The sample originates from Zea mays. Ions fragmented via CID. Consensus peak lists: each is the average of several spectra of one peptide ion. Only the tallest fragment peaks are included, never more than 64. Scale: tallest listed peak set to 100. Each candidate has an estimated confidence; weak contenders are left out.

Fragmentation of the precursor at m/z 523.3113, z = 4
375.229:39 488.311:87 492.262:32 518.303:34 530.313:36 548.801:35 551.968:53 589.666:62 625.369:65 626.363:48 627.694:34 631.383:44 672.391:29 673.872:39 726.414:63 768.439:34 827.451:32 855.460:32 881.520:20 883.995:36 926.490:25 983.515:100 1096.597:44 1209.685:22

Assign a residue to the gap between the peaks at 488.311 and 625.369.
The interval measures 137.058 and matches histidine (H), residue mass 137.059.

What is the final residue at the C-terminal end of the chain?
Arginine (R).

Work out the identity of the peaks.
375.229 [y3]; 488.311 [y4]; 492.262 [y9^2+]; 518.303 [PIIGH internal]; 548.801 [y10^2+]; 551.968 [y15^3+]; 589.666 [y16^3+]; 625.369 [y5]; 626.363 [y5 13C]; 631.383 [b6]; 673.872 [y12^2+]; 726.414 [y6]; 827.451 [y15^2+]; 855.460 [y7]; 881.520 [b8]; 883.995 [y16^2+]; 926.490 [y8]; 983.515 [y9]; 1096.597 [y10]; 1209.685 [y11]

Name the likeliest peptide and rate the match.
LPIIGHLHLIGAETHISIR - 0.99

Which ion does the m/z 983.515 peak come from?
That's y9 at m/z 983.515, in other words the last 9 residues (GAETHISIR), charge 1+.

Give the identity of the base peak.
The annotation at m/z 983.515 is y9, which stands for the last 9 residues (GAETHISIR), charge 1+.

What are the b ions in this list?
b6 and b8.

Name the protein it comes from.
Indolin-2-one monooxygenase (CYP71C2, Q43255), residues 66 to 84.